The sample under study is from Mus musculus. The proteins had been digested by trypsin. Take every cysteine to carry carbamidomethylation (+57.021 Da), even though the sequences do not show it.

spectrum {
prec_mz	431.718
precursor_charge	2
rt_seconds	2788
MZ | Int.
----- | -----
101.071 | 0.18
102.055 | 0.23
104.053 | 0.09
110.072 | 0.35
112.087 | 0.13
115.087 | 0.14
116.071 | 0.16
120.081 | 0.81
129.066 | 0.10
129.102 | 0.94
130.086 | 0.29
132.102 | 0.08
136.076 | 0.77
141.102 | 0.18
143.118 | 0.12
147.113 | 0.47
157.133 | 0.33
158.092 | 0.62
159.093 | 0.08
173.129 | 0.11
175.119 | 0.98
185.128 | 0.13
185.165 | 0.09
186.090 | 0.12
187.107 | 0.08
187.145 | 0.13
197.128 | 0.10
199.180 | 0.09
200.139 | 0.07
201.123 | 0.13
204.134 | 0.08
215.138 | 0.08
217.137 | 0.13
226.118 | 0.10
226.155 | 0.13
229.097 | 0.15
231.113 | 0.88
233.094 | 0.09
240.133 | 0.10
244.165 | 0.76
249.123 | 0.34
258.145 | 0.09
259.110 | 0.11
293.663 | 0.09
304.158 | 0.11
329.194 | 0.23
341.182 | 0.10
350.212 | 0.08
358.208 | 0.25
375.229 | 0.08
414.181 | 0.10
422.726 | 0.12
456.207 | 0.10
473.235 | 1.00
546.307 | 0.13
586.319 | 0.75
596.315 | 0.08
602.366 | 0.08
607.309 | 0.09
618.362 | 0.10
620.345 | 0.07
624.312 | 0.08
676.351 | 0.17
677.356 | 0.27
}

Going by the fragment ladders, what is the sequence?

The precursor, m/z 431.718 with charge state 2+, has neutral mass 861.421 Da.

y fragments, read from the C-terminus, starting with one water and one proton (19.018):
y1 147.113: +128.095 = K
y2 244.165: +97.052 = P
y3 358.208: +114.043 = N
y4 473.235: +115.027 = D
y5 586.319: +113.084 = L/I
Delta mass, final y ion to intact peptide (MH+): 276.11 = tentatively E + F, order unknown

That gives {276.11}LDNPK; these steps do not settle the rest. I and L are not distinguished.

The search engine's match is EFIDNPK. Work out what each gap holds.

276.11: EF, 276.111 by calculation
Whole peptide: calculated 861.423 Da, measured 861.421.

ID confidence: 99%
Ion assignments: a1 = 102.055 | immonium F = 120.081 | y1-18 = 129.102 | y1-17 = 130.086 | y1 = 147.113 | y2-18 = 226.155 | y2 = 244.165 | a2 = 249.123 | b2-18 = 259.110 | y5^2 = 293.663 | y3-17 = 341.182 | y3 = 358.208 | y4-17 = 456.207 | y4 = 473.235 | y5 = 586.319